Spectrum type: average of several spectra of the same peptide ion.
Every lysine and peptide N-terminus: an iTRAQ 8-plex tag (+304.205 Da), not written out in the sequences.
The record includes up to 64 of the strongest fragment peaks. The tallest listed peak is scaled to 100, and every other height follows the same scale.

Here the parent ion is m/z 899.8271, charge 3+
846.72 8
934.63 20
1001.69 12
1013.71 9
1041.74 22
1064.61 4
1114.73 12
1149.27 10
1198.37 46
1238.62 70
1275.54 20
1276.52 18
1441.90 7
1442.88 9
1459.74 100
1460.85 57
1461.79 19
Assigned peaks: y5 1013.71; y15²⁺ 1041.74; b8 1114.73; y7 1238.62; b11-H2O 1441.90; b11 1459.74; b11 iso1 1460.85
Candidate: VIVEAALNTEDPQYQDKR
Confidence in the match: low

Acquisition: This sample is of Arabidopsis thaliana origin. Fragmentation | CID. Fragments were measured at unit resolution, so match them within 0.5 m/z.